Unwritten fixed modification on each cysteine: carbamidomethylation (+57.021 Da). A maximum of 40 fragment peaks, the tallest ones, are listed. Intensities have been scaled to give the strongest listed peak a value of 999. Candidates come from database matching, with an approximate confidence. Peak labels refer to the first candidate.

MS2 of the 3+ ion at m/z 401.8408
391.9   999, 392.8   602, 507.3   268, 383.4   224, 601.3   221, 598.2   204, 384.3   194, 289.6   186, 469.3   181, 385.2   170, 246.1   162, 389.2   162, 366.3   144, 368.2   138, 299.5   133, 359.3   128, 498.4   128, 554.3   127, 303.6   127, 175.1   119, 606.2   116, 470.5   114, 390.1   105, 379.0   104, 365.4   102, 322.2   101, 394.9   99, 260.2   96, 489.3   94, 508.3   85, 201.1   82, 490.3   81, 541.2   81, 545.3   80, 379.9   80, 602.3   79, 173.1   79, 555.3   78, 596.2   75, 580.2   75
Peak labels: y4 = 598.2; y3 = 469.3; b7 2+ = 368.2; b6 2+ = 303.6; y1 = 175.1; b6 = 606.2; y2 = 322.2; y4-H2O = 580.2
Shortlist:
* STCTGVEM(+15.99)FR - confident
Formula: C48H78N14O18S2
Monoisotopic mass: 1202.5060 Da
Error: -4.5 ppm
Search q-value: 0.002
Order taken from the database: S1-V6

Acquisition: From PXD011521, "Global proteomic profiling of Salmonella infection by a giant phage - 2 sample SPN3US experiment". Digestion: trypsin. What were the spectra measured on? LTQ Orbitrap Velos. Fragment m/z values are accurate only to about 0.5.